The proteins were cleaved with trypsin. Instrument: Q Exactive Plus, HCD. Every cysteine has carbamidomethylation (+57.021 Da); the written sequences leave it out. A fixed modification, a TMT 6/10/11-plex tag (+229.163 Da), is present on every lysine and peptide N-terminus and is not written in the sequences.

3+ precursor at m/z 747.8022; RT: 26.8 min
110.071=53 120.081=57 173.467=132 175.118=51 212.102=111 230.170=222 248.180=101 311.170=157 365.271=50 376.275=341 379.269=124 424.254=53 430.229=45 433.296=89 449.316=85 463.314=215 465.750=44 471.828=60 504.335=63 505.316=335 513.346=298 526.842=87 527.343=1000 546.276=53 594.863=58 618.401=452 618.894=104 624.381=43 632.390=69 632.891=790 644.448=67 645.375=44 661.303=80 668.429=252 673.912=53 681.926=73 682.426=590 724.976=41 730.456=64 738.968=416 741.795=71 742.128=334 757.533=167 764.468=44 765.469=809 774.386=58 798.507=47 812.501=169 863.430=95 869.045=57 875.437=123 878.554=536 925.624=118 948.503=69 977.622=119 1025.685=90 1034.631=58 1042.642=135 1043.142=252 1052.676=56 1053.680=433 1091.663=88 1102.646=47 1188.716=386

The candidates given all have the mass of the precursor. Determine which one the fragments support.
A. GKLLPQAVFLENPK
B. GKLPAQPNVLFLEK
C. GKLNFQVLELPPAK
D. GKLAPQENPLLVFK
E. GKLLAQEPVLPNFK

Choice B (GKLPAQPNVLFLEK). How many b and y ions does each candidate match? 4 for A, 21 for B, 4 for C, 10 for D and 4 for E.

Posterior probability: 0.99
Identified fragments: 120.081: immonium F, 212.102: internal-PN, 230.170: intact tag, 311.170: internal-PNV, 376.275: y1, 379.269: b3++, 424.254: internal-PNVL, 463.314: b5++, 505.316: y2, 527.343: b6++, 594.863: y8++, 618.401: y3, 624.381: b8-NH3++, 632.891: b8++, 644.448: b2, 673.912: b9-NH3++, 682.426: b9++, 730.456: b10-NH3++, 738.968: b10++, 741.795: precursor-H2O+++, 742.128: precursor-NH3+++, 757.533: b3, 765.469: y4, 812.501: b11++, 869.045: b12++, 878.554: y5, 925.624: b5, 977.622: y6, 1025.685: a6, 1053.680: b6, 1091.663: y7, 1188.716: y8